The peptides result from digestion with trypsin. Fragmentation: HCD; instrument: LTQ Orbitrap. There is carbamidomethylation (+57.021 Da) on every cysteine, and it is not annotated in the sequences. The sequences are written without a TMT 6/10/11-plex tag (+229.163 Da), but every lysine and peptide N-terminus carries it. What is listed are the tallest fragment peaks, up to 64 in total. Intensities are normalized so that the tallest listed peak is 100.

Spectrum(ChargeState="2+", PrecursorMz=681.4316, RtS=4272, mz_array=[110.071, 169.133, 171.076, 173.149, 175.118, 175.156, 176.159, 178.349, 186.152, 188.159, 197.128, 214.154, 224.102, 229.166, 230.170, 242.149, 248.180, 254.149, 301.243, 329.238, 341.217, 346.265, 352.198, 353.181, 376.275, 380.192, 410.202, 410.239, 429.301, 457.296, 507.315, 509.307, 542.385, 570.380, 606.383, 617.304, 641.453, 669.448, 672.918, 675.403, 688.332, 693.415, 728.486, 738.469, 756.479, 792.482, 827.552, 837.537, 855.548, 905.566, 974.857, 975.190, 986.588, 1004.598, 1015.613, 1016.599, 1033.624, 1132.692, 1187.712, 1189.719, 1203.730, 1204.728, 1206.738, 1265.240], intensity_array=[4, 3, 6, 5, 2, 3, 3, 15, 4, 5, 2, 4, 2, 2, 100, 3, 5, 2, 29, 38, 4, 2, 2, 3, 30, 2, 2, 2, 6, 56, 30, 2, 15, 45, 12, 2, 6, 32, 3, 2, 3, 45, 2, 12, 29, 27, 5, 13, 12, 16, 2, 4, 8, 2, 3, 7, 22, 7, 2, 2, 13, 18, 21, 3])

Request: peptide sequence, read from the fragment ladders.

The precursor appears at m/z 681.4316 with charge 2+; its neutral mass is 1360.849 Da.

y series, read from the C-terminus, beginning at water plus a proton (19.018):
y1 376.275: +357.257 = K(+229.16)
y2 507.315: +131.040 = M
y3 606.383: +99.068 = V
y4 693.415: +87.032 = S
y5 792.482: +99.067 = V
y6 905.566: +113.084 = L/I
y7 1033.624: +128.058 = Q
Difference between MH+ and the last y ion: 328.23 = V with the terminal +229.16

Stepping through the b ions from the N-terminus, beginning from a proton (1.007):
b1 329.238: +328.231 = V with the terminal +229.16
b2 457.296: +128.058 = Q
b3 570.380: +113.084 = L/I
b4 669.448: +99.068 = V
b5 756.479: +87.031 = S
b6 855.548: +99.069 = V
b7 986.588: +131.040 = M
From: last b ion; to: whole peptide (MH+ - H2O); difference: 357.26 = K(+229.16)

Peptide match VQLVSVMK; calc. mass 1360.852 Da. The masses do not tell L from I, so that choice is not read from the ladders.

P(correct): 0.99
Peak annotations: 214.154 = QL-CO internal; 230.170 = cleaved tag; 242.149 = QL internal; 301.243 = a1; 329.238 = b1; 341.217 = QLV internal; 376.275 = y1; 429.301 = a2; 457.296 = b2; 507.315 = y2; 542.385 = a3; 570.380 = b3; 606.383 = y3; 641.453 = a4; 669.448 = b4; 672.918 = p-NH3^2; 675.403 = y4-H2O; 693.415 = y4; 728.486 = a5; 738.469 = b5-H2O; 756.479 = b5; 792.482 = y5; 827.552 = a6; 837.537 = b6-H2O; 855.548 = b6; 905.566 = y6; 986.588 = b7; 1015.613 = y7-H2O; 1016.599 = y7-NH3; 1033.624 = y7